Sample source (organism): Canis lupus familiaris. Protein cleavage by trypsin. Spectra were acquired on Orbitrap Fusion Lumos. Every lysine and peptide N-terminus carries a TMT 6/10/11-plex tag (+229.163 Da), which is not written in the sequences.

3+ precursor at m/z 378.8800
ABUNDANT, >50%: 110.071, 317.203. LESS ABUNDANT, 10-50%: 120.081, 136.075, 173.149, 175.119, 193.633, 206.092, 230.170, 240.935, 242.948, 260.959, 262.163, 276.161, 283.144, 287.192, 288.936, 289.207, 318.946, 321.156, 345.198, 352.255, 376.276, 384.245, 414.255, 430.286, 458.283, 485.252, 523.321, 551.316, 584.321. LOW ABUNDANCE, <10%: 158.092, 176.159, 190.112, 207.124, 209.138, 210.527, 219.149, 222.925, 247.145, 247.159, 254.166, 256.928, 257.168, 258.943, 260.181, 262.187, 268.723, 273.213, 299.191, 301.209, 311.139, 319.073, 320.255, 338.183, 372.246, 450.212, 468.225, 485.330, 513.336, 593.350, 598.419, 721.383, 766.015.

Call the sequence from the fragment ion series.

The precursor ion at m/z 378.8800 carries charge 3+, so its neutral mass is 1133.618 Da.

Here is the y series, read from the C-terminus and starting from water plus a proton (19.018):
y1 175.119: +156.101 = R
y2 338.183: +163.064 = Y
y3 485.252: +147.069 = F
y4 584.321: +99.069 = V
y5 721.383: +137.062 = H
Spacing between the final y ion and MH+: 413.24 = a gap (could be P + S, after taking off the terminal +229.16, in either order)

b series, N-terminal end first, starting from the mass of a proton (1.007):
b1 317.203: +316.196 = S with the terminal +229.16
b2 414.255: +97.052 = P
b3 551.316: +137.061 = H

Record: peptide SPHVFYR, matched; mass 1133.618 Da, calculated.

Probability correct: 99%
Peak labels: 110.071: Imm-H, 120.081: Imm-F, 136.075: Imm-Y, 158.092: y1-NH3+, 175.119: y1+, 219.149: VF-CO internal, 230.170: whole tag, 247.145: VF internal, 276.161: b3++, 283.144: FY-CO internal, 289.207: a1+, 311.139: FY internal, 317.203: b1+, 321.156: y2-NH3+, 338.183: y2+, 414.255: b2+, 468.225: y3-NH3+, 485.252: y3+, 523.321: a3+, 551.316: b3+, 584.321: y4+, 721.383: y5+